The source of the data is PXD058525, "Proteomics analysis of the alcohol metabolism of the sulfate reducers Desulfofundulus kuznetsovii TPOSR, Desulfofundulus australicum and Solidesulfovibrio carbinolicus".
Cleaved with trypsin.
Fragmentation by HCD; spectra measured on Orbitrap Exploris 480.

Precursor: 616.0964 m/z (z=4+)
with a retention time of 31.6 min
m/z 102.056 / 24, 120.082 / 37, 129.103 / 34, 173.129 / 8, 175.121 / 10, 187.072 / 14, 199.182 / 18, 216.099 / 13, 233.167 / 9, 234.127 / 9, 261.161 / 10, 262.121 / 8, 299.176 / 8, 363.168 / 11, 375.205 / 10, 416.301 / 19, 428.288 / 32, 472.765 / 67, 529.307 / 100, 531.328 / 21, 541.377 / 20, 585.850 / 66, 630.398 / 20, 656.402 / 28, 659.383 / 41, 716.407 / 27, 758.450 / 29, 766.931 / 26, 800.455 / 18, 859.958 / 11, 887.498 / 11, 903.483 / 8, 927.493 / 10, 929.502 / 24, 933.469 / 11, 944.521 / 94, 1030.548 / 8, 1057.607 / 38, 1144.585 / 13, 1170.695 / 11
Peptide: KVSILDSGETNFLIGEQVDKIR [90%]
Modified residues: none
Molecular formula: C108H181N29O36
Calculated monoisotopic mass: 2460.3224 Da
Matched intensity: 92%
Cleavages seen: 17 of 21
Source protein: DNA-directed RNA polymerase subunit beta' (rpoC, A0A4P6HIE3)
Protein positions: 1252-1273
Observed mass: 2460.356 Da
Assignments: imm(E) at 102.056; imm(F) at 120.082; y1 at 175.121; internal GE at 187.072; internal TN at 216.099; internal FL-CO at 233.167; internal NF-CO at 234.127; internal FL at 261.161; internal NF at 262.121; internal TNF at 363.168; internal NFL at 375.205; y3 at 416.301; b4 at 428.288; y8++ at 472.765; y9++ at 529.307; y4 at 531.328; b5 at 541.377; y10++ at 585.850; y5 at 630.398; b6 at 656.402; y11++ at 659.383; y12++ at 716.407; y6 at 758.450; y13++ at 766.931; b8 at 800.455; y15++ at 859.958; y7 at 887.498; y16++ at 903.483; y8-NH3 at 927.493; b9 at 929.502; y8 at 944.521; b10 at 1030.548; y9 at 1057.607; b11 at 1144.585; y10 at 1170.695